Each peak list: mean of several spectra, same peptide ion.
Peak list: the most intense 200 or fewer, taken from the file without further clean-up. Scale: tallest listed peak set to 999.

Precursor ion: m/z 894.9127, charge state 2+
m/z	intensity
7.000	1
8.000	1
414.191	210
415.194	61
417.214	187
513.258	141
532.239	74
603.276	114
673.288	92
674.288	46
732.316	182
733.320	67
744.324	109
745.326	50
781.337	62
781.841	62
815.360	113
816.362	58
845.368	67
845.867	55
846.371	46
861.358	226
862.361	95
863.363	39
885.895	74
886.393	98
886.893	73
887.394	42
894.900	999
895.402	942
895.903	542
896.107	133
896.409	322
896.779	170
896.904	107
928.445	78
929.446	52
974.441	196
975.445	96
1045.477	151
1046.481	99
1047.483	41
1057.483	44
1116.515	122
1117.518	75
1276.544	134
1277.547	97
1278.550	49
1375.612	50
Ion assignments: 417.21 y5, 532.24 y6 +D, 603.28 y7 +A, 732.32 y8 +E, 861.36 y9 +E, 974.44 y10 +L, 1045.48 y11 +A, 1116.52 y12 +A, 1276.54 y13 +C(cam), 1375.61 y14 +V, 781.34 y16^2+ +GE, 845.37 y17^2+ +Q, 414.19 b4, 513.26 b5 +V, 673.29 b6 +C(cam), 744.32 b7 +A, 815.36 b8 +A, 928.45 b9 +L, 1057.48 b10 +E, 885.90 prec-H2O^2+, 886.39 prec-NH3^2+, 894.90 prec^2+, 415.19 b4 M+1, 674.29 b6 M+1, 733.32 y8 M+1, 745.33 b7 M+1, 781.84 y16^2+ M+1, 816.36 b8 M+1, 845.87 y17^2+ M+1, 846.37 y17^2+ M+2, 862.36 y9 M+1, 863.36 y9 M+2, 886.89 prec-NH3^2+ M+1, 887.39 prec-NH3^2+ M+2, 895.40 prec^2+ M+1, 895.90 prec^2+ M+2, 896.41 prec^2+ M+3, 929.45 b9 M+1, 975.45 y10 M+1, 1046.48 y11 M+1, 1047.48 y11 M+2, 1117.52 y12 M+1, 1277.55 y13 M+1, 1278.55 y13 M+2
Likeliest peptide: VQGEVC(cam)AALEEADGGGAR (confident, 99%)
Theoretical neutral mass: 1787.8108 Da
Share of listed intensity explained: 94%
Stretches of unproven order: G3-E4, G14-R18

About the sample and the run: Biological source: Zea mays. Fragmentation = CID.